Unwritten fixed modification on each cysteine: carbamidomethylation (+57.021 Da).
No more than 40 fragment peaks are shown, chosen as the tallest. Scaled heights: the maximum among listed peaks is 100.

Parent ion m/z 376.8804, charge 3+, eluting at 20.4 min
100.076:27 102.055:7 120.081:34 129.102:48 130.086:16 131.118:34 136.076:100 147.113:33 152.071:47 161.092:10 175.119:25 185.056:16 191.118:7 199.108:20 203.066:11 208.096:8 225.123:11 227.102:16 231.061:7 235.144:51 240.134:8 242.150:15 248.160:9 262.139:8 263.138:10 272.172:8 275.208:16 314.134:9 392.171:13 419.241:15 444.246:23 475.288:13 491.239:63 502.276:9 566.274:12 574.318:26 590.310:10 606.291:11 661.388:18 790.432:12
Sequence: LQPESVAEKK
Conf.: almost certain, 99%
Alternatives: -
Mods: none; Explained intensity: 25%; Bonds covered: 6 of 9
What each peak is: 147.113 [y1+], 275.208 [y2+], 475.288 [y4+], 661.388 [y6+], 790.432 [y7+], 444.246 [y8++], 242.150 [b2+], 129.102 [y1-H2O+], 130.086 [y1-NH3+], 225.123 [b2-NH3+], 102.055 [immonium E]

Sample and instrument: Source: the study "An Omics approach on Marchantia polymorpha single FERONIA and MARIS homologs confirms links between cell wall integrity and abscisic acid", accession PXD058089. This sample is of Marchantia polymorpha origin. Recorded for this sample: run type: fraction series; material: thallus with rhizoids; pooled conditions: Tak-1, Tak-2, Mpfer-1, Mpmri-1; extract: strong cation exchange fractionation; fraction: SCX fraction 6. Peptides were generated by digestion with trypsin. Data were collected with HCD fragmentation on Q Exactive Plus.